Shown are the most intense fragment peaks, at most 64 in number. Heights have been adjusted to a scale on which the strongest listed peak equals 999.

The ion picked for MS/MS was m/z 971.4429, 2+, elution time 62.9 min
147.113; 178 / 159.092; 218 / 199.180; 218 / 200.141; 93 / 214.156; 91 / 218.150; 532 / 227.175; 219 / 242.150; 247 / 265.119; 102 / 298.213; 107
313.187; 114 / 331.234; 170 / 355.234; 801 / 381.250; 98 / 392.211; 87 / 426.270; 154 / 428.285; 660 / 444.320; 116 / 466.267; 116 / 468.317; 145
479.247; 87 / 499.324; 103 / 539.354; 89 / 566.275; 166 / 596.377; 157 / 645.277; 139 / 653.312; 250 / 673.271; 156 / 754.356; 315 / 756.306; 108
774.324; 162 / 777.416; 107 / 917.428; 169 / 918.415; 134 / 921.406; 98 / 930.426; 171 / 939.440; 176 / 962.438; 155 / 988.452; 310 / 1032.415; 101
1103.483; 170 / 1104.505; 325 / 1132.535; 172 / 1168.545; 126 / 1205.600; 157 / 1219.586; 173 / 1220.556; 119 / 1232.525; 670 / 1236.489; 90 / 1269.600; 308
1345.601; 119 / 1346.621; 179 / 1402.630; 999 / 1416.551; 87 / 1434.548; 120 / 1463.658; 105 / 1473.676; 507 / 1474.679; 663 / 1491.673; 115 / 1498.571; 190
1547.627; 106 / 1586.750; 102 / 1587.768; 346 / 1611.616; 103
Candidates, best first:
1. EYWGHTFEDAM(ox)DLIAK | high
Mods: oxidation on M11
Precursor mass error: +5.0 ppm
Share of listed intensity explained: 29%
Bond coverage: 10 of 15
Protein: Citrate synthase (SMACR_02401, A0A8S8ZFM5)
Location: 198-213
Organism: Sordaria macrospora
Measured neutral mass: 1940.871 Da
Order not fixed by the main ion series: E1-W3, G4-H5, E8-D9, M11-D12
Annotated peaks: y1 (147.113); immonium W (159.092); y2-H2O (200.141); y2 (218.150); a2 (265.119); int(LIA) (298.213); y3 (331.234); y4 (444.320); a5 (645.277); b5 (673.271); b6-H2O (756.306); b6 (774.324); y7 (777.416); b7 (921.406); precursor-CH4SO^2 (939.440); precursor-H2O^2 (962.438); b8-H2O (1032.415); y10 (1168.545); y11-CH4SO (1205.600); b10 (1236.489); y11 (1269.600); b12-CH4SO (1434.548); y13 (1463.658); b12 (1498.571); b13 (1611.616)
Further peaks fit a co-eluting peptide: LLQLAGIEDAYTSSSGSTK, charge 2, m/z 970.99; its peaks: b2 (227.175); b3 (355.234); y4 (392.211); b4 (468.317); y5 (479.247); b5 (539.354); y6 (566.275); b6 (596.377); y7 (653.312); y8 (754.356); y10 (988.452); y11 (1103.483); y12 (1232.525); y14 (1402.630); y15 (1473.676); y16 (1586.750)

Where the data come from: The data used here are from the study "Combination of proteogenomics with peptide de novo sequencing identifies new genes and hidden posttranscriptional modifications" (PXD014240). The sample was obtained from Sordaria macrospora. The protease here was trypsin.